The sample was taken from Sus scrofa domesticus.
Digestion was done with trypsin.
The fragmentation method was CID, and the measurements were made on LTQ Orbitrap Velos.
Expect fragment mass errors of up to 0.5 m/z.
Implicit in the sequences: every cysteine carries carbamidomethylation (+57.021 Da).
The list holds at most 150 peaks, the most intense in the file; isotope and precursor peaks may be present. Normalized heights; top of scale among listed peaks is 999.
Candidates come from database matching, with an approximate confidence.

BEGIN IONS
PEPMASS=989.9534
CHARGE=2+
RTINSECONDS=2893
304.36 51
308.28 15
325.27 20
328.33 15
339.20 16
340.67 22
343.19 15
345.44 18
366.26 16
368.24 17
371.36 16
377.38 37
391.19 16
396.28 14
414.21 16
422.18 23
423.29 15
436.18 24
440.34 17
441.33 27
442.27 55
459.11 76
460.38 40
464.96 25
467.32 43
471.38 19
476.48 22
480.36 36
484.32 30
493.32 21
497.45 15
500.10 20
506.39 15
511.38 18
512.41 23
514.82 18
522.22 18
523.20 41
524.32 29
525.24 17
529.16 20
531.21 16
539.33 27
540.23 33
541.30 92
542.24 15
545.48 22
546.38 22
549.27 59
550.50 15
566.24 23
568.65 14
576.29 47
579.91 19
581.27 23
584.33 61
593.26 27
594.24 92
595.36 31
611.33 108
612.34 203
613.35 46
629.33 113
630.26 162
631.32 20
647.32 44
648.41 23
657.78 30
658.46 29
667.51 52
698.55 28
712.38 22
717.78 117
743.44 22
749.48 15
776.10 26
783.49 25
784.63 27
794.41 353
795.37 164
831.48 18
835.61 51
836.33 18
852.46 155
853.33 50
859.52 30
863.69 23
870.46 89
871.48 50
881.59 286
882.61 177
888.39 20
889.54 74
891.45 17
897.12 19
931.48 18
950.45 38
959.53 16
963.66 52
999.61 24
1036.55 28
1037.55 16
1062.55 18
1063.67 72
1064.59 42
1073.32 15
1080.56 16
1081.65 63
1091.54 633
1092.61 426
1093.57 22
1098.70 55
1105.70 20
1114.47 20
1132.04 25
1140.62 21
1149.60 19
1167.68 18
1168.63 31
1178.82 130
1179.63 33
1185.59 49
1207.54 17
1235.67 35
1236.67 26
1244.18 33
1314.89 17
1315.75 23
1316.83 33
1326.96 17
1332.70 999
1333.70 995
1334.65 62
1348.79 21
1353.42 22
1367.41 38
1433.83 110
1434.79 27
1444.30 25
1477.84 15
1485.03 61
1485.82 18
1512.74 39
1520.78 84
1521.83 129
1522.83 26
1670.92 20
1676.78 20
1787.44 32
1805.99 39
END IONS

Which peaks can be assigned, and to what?
304.36 is y2 | 441.33 is b5-H2O | 442.27 is b5-NH3 | 459.11 is b5 | 467.32 is y3 | 629.33 is b7-H2O | 630.26 is b7-NH3 | 631.32 is b7-NH3 M+1 | 647.32 is b7 | 648.41 is b7 M+1 | 717.78 is y13(2+) | 783.49 is b9-H2O | 794.41 is y6 | 795.37 is y6 M+1 | 870.46 is b10-H2O | 881.59 is y7 | 882.61 is y7 M+1 | 1081.65 is b12-NH3 | 1091.54 is y9 | 1092.61 is y9 M+1 | 1098.70 is b12 | 1168.63 is b13-NH3 | 1178.82 is y10 | 1179.63 is y10 M+1 | 1185.59 is b13 | 1235.67 is y11 | 1236.67 is y11 M+1 | 1315.75 is y12-NH3 | 1332.70 is y12 | 1333.70 is y12 M+1 | 1433.83 is y13 | 1434.79 is y13 M+1 | 1512.74 is b16 | 1520.78 is y14

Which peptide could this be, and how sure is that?
DANSASTPGSPLSPTEYER
Match confidence: firm

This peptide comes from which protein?
Acrosin-binding protein (ACRBP, Q29016), residues 27 to 45 (other genes whose proteins hold it: 1).

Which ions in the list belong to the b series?
b5, b7, b12, b13 and b16.

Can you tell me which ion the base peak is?
The annotation at m/z 1332.70 is y12, which stands for the last 12 residues (PGSPLSPTEYER), charge 1+.

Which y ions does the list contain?
y2, y3, y6, y7, y9, y10, y11, y12, y13 and y14.